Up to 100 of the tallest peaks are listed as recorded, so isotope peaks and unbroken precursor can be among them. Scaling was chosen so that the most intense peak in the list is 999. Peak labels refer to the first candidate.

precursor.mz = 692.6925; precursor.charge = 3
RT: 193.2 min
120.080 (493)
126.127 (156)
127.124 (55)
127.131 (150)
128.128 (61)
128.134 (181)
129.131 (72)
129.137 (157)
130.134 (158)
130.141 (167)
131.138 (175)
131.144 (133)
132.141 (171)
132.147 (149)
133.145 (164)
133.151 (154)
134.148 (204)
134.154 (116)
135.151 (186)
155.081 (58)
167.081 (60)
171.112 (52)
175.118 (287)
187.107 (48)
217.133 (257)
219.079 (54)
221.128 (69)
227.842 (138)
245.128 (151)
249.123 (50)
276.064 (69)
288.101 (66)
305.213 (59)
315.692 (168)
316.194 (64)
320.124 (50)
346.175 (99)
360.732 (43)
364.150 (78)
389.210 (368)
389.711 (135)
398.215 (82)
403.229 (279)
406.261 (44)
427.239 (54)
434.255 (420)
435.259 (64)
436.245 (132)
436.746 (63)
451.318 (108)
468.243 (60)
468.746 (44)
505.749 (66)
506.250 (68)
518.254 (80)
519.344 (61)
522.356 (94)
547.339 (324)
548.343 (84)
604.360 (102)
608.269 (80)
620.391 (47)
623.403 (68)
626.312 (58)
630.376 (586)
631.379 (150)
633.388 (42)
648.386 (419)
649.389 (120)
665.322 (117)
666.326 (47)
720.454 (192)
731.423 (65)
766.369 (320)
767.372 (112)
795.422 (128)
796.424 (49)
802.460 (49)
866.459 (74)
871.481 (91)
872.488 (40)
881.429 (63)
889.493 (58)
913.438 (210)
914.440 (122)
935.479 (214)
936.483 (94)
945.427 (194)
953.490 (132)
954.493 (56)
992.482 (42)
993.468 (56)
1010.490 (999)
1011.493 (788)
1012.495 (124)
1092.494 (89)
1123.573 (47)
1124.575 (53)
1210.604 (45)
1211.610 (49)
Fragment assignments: 175.118 y1 +R, 403.229 y3 +VE, 518.254 y4 +D, 665.322 y5 +F, 766.369 y6 +T, 913.438 y7 +F, 1010.490 y8 +P, 505.749 y8++, 1123.573 y9 +L, 1210.604 y10 +S, 434.255 b1 +[TMTpro]-E, 547.339 b2 +L, 648.386 b3 +T, 795.422 b4 +M[Oxidation], 866.459 b5 +A, 953.490 b6 +S, 992.482 y8-H2O, 993.468 y8-NH3, 630.376 b3-H2O, 731.423 b4-CH4SO, 802.460 b5-CH4SO, 889.493 b6-CH4SO, 935.479 b6-H2O, 406.261 a1, 519.344 a2, 620.391 a3, 217.133 internal-PF-CO, 219.079 internal-M[Oxidation]A, 221.128 internal-FT-CO, 245.128 internal-PF, 249.123 internal-FT, 320.124 internal-TM[Oxidation]A, 346.175 internal-PFT, 364.150 internal-TFD, 608.269 internal-PFTFD, 120.080 Imm-F, 305.213 cleaved tag, 126.127 reporter ion, 127.124 reporter ion, 127.131 reporter ion, 128.128 reporter ion, 128.134 reporter ion, 129.131 reporter ion, 129.137 reporter ion, 130.134 reporter ion, 130.141 reporter ion, 131.138 reporter ion, 131.144 reporter ion, 132.141 reporter ion, 132.147 reporter ion, 133.145 reporter ion, 133.151 reporter ion, 134.148 reporter ion, 134.154 reporter ion, 135.151 reporter ion, 435.259 b1 isotope, 506.250 y8++ isotope, 548.343 b2 isotope, 631.379 b3-H2O isotope, 649.389 b3 isotope, 666.326 y5 isotope, 767.372 y6 isotope, 796.424 b4 isotope, 914.440 y7 isotope, 936.483 b6-H2O isotope, 954.493 b6 isotope, 1011.493 y8 isotope, 1012.495 y8 2nd isotope, 1124.575 y9 isotope, 1211.610 y10 isotope
Sequence: [TMTpro]-ELTM[Oxidation]ASLPFTFDVER (confident)
Mods: a TMTpro tag on the N-terminus and oxidation on M4
Calculated monoisotopic mass: 2075.0570 Da
Cleavages seen: 13 of 14
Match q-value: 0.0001
Source protein: 5'-3' exoribonuclease 2 (XRN2, Q9H0D6)
Species: Homo sapiens
Precursor neutral mass: 2075.056 Da
Residues whose order the peaks leave open: V13-E14

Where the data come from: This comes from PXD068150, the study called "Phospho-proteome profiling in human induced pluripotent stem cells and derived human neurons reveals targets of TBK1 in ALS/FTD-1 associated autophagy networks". Derived from Homo sapiens. enzyme=trypsin. Fragmented using HCD.